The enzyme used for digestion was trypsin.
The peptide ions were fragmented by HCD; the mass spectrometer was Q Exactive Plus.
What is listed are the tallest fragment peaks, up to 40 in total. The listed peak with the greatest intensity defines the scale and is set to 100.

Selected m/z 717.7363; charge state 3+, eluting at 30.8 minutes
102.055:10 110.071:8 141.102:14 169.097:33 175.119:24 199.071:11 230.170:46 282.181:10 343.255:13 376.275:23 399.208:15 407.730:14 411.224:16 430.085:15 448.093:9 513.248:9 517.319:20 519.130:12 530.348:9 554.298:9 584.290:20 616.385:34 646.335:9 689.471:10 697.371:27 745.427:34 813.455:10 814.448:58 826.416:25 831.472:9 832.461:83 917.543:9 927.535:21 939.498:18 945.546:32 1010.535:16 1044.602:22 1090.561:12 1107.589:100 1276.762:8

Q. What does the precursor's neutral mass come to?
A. 2150.187 Da, calculated as (m/z − 1.00728) × 3.

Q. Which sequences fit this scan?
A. [TMT6plex]-ISSVQ[Deamidated]SIVPALEIANSHR
Assignment confidence: 0.99
Lower-ranked matches: none found

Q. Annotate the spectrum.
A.
102.055	imm. E
110.071	imm. H
141.102	PA-CO internal
169.097	PA internal
175.119	y1
230.170	cleaved tag
282.181	PAL internal
343.255	b1
399.208	y3
411.224	PALE internal
513.248	y4
517.319	b3
554.298	y10²⁺
584.290	y5
616.385	b4
697.371	y6
745.427	b5
814.448	b6-H2O
826.416	y7
832.461	b6
917.543	a7
927.535	b7-H2O
939.498	y8
945.546	b7
1010.535	y9
1044.602	b8
1090.561	y10-NH3
1107.589	y10

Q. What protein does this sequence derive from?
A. 60 kDa heat shock protein, mitochondrial (HSPD1, Q5ZL72), residues 251 to 268.

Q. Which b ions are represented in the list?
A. b1, b3, b4, b5, b6, b7 and b8.

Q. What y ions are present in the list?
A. y1, y3, y4, y5, y6, y7, y8, y9 and y10.

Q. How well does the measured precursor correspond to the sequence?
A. Theoretical m/z = 717.7372, thus error = -1.3 ppm.